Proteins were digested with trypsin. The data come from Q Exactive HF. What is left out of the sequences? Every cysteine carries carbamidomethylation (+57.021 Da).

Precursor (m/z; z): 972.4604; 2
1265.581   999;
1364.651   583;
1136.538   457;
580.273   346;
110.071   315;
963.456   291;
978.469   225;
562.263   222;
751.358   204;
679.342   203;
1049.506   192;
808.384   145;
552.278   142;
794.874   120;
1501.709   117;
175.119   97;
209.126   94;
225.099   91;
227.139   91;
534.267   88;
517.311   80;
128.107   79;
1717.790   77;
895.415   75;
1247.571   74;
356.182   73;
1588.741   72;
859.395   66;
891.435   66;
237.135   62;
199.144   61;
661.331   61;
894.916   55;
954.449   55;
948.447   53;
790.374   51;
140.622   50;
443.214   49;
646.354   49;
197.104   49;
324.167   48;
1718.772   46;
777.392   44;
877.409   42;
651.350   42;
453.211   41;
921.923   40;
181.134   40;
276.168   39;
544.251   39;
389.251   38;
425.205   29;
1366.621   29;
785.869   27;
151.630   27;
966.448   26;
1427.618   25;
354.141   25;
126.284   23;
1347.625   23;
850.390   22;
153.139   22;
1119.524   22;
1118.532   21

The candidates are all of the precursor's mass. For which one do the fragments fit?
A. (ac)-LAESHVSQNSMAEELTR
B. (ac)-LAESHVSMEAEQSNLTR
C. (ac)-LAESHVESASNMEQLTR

C, which is (ac)-LAESHVESASNMEQLTR.

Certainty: 90%
Fragment assignments:
ion	m/z
imm. H	110.071
a1	128.107
y1	175.119
internal-SH-CO	197.104
a2	199.144
b2-H2O	209.126
internal-SH	225.099
b2	227.139
internal-HV	237.135
y2	276.168
internal-SHV	324.167
internal-ESH	354.141
b3	356.182
y3	389.251
b4-H2O	425.205
b4	443.214
internal-ESHV	453.211
y4	517.311
a5	552.278
b5-H2O	562.263
b5	580.273
y5	646.354
a6	651.350
b6-H2O	661.331
b6	679.342
y13++	751.358
y6	777.392
y14-H2O++	785.869
b7-H2O	790.374
y14++	794.874
b7	808.384
y15-H2O++	850.390
y15++	859.395
b8-H2O	877.409
y7	891.435
y16++	894.916
b8	895.415
b9-H2O	948.447
prec-H2O++	963.456
b9	966.448
y8	978.469
y9	1049.506
y10-H2O	1118.532
y10	1136.538
y11-H2O	1247.571
y11	1265.581
y12-NH3	1347.625
y12	1364.651
b13	1427.618
y13	1501.709
y14	1588.741
y15	1717.790